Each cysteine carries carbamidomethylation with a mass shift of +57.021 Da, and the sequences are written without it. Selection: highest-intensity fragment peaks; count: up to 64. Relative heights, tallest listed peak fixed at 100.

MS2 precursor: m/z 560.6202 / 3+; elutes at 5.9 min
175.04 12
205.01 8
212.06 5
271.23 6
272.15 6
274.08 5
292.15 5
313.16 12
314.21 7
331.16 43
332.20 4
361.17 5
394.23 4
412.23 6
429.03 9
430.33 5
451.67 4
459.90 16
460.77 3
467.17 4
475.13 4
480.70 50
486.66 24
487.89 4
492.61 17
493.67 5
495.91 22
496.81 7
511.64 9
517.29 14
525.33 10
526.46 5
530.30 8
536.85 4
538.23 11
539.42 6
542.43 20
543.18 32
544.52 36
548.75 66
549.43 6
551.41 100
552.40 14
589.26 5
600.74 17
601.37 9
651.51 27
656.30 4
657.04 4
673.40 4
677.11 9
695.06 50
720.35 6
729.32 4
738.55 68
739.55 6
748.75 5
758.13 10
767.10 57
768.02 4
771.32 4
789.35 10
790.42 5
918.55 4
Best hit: FGSSTITQHTTTSRR (prob. 99%)
Mods: none
Mass error: +0.0 ppm
Share of listed intensity explained: 44%
Bond coverage: 9 of 14
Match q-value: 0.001
Protein: Uncharacterized protein (Tb07.13M20.300, Q57YB5)
Position in protein: 458-472
Protein's organism: Trypanosoma brucei
Observed mass: 1678.839 Da
Residues the ladder does not order: T7-H9, T10-S13
Identified fragments:
738.55 → y13^2
767.10 → y14^2
480.70 → b9^2
695.06 → y12^2
331.16 → y2
544.52 → y9^2
651.51 → y11^2
600.74 → y10^2
492.61 → y13^3
313.16 → y2-H2O
175.04 → y1
511.64 → y14^3
205.01 → b2
292.15 → b3
274.08 → b3-H2O

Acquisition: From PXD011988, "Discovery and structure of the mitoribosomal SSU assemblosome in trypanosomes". Taxon: Trypanosoma brucei brucei TREU927. Affinity-purified small subunit assembly intermediate of the Trypanosoma brucei mitochondrial ribosome was analysed by LC-MS/MS to inventory mitoribosomal proteins and maturation factors. The inventory supported a cryo-EM structure. No comparison groups are designed. Sample conditions: strain: TREU927; material: affinity-purified mitoribosomal small subunit assembly intermediate. The enzyme used for digestion was trypsin. Mass spectrometer: LTQ Orbitrap Elite. MS2 resolution: low (0.5 m/z tolerance).